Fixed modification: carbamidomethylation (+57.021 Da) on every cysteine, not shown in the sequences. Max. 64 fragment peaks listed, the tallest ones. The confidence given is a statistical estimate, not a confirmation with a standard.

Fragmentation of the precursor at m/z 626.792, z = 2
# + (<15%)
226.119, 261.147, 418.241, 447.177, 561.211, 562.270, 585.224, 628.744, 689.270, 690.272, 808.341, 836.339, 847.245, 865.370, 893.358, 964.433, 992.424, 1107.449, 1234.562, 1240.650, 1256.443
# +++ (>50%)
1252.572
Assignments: 562.270 y10++; 561.211 b4+; 689.270 b6+ +AG; 836.339 b7+ +F; 893.358 b8+ +G; 447.177 b8++; 992.424 b9+ +V; 808.341 a7+; 964.433 a9+; 1252.572 p+
Proposed sequence: ERCDAGFGVNK (0.90)
Modifications: only the fixed ones
Monoisotopic mass: 1251.5666 Da
Explained intensity: 82%
Backbone bonds with an ion: 6 of 10
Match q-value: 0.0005
Neutral mass: 1251.569 Da
Order not fixed by the main ion series: R2-D4, A5-G6, N10-K11

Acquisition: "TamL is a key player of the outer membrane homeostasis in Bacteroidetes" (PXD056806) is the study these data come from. The origin of the sample is Flavobacterium johnsoniae. The sample: medium: CYE medium. Enzyme used for proteolysis: trypsin. Which instrument? timsTOF Pro.